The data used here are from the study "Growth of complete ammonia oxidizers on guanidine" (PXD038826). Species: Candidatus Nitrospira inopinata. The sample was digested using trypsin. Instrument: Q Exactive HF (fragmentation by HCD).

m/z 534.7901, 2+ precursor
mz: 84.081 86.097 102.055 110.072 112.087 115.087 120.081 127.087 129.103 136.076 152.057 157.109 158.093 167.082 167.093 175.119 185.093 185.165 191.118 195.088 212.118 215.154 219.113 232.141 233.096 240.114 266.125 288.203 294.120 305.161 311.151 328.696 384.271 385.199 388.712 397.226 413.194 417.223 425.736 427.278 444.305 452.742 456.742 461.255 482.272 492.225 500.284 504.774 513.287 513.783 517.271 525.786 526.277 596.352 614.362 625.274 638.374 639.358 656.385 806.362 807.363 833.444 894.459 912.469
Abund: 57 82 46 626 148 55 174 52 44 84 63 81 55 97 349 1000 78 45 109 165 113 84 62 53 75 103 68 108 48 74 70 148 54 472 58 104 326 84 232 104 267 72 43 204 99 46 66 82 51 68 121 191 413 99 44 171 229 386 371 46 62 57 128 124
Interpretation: FAGHPDLRR
Chance of being right: 99%
Could also be: none found
Mods: none
Molecular formula: C47H73N17O12
Calculated monoisotopic mass: 1067.5625 Da
Error: +3.0 ppm
Backbone bonds with an ion: 6 of 8
Protein match: NADH-quinone oxidoreductase subunit C/D 2 (nuoC, A0A0S4KSU9)
Neutral mass: 1067.566 Da
Residues whose order the peaks leave open: P5-D6, L7-R8
Ions assigned: y1 (175.119) | Imm-H (110.072) | a4 (385.199) | parent-NH3^2 (526.277) | y5-NH3 (639.358) | y5 (656.385) | internal GH-CO (167.093) | b4 (413.194) | y3 (444.305) | y7^2 (425.736) | y5-H2O (638.374) | y8^2 (461.255) | parent-H2O^2 (525.786) | Imm-F (120.081) | b6 (625.274) | internal GH (195.088) | y5^2 (328.696) | Imm-R-NH3 (112.087) | b8 (894.459) | a2 (191.118) | y6^2 (397.226) | y3-NH3 (427.278) | internal PDLR (482.272) | y7-NH3^2 (417.223) | Imm-L/I (86.097) | y1-H2O (157.109) | y8-NH3^2 (452.742) | internal AGH (266.125) | b2 (219.113) | y6-NH3^2 (388.712) | y7-NH3 (833.444) | y1-NH3 (158.093)